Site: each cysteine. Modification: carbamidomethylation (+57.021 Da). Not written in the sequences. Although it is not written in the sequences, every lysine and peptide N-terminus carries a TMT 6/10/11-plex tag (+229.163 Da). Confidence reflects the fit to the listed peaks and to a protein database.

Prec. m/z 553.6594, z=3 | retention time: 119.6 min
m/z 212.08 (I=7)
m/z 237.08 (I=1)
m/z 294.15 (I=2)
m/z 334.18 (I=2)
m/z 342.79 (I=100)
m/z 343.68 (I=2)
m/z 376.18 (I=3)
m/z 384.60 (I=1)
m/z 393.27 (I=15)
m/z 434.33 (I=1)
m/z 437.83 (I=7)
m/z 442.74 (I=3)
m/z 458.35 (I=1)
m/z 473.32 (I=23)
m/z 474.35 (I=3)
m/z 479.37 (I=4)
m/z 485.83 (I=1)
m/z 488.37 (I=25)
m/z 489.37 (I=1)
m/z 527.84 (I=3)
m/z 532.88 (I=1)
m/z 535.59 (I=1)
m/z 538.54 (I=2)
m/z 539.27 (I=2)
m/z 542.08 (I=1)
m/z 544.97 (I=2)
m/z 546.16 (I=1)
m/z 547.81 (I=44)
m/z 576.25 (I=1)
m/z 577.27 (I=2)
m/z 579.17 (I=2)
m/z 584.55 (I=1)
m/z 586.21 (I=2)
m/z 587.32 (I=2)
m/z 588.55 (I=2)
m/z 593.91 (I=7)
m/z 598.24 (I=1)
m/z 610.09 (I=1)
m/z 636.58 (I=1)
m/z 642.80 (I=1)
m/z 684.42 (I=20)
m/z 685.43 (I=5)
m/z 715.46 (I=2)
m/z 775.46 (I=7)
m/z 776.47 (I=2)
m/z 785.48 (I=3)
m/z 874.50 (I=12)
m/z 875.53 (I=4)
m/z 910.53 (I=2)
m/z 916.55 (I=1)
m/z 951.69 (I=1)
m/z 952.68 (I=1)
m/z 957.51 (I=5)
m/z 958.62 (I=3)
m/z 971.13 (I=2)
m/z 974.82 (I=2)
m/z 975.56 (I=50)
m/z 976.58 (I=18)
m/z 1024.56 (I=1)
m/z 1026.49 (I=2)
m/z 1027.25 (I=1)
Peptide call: WYPVVTPNPK 99%
Modified residues: only the fixed ones
Elemental formula: C75[13C]8H125N15[15N]2O18
Calculated monoisotopic mass: 1657.9598 Da
Mass error: -2.0 ppm
Matched intensity: 87%
Cleavages seen: 7 of 9
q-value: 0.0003
Residues the ladder does not order: W1-Y2, P3-V4
Peak labels: 342.79 [y4++], 376.18 [y1], 393.27 [y5++], 437.83 [b5++], 442.74 [y6++], 473.32 [y2], 474.35 [y2 M+1], 479.37 [b6-H2O++], 488.37 [b6++], 527.84 [b7-H2O++], 547.81 [precursor-H2O+++], 579.17 [b2], 587.32 [y3], 593.91 [b8++], 684.42 [y4], 685.43 [y4 M+1], 775.46 [b4], 776.47 [b4 M+1], 785.48 [y5], 874.50 [b5], 875.53 [b5 M+1], 957.51 [b6-H2O], 958.62 [b6-H2O M+1], 975.56 [b6], 976.58 [b6 M+1]

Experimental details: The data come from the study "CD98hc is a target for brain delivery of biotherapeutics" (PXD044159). In terms of species, the sample is from Homo sapiens. Proteins were subjected to digestion with trypsin. Acquisition: CID on Orbitrap Fusion. Fragment tolerance: 0.5 m/z.